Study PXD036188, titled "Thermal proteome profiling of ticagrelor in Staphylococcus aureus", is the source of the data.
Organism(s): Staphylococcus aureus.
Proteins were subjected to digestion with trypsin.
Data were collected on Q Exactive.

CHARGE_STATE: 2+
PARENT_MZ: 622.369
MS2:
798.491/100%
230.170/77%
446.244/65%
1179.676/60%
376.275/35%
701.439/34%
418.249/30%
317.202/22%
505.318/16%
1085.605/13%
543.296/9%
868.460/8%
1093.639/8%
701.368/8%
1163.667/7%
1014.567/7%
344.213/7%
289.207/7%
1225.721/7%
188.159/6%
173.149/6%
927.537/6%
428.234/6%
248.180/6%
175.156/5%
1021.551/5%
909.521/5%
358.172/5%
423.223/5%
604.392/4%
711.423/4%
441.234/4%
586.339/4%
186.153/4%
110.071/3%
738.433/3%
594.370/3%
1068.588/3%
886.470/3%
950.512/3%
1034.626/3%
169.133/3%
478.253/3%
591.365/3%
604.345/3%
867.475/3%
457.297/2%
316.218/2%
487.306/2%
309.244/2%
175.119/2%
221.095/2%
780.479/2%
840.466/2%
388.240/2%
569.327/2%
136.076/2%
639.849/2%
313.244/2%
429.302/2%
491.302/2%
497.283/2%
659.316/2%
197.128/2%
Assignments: 798.491 y5, 230.170 tag ion, 446.244 b2, 376.275 y1, 701.439 y4, 418.249 a2, 317.202 b1, 505.318 y2, 543.296 b3, 868.460 b6, 289.207 a1, 927.537 y6, 428.234 b2-H2O, 909.521 y6-H2O, 423.223 internal-EPPV, 604.392 y3, 169.133 internal-PV-CO, 487.306 y2-H2O, 780.479 y5-H2O, 840.466 a6, 197.128 internal-PV
Hits:
  [TMT6plex]-SEPPVEK[TMT6plex] 99%
Molecular formula: C50[13C]8H96N10[15N]2O17
Theoretical neutral mass: 1242.7225 Da
Intensity explained: 66%
Bond coverage: 6 of 6
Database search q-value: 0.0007
Observed mass: 1242.723 Da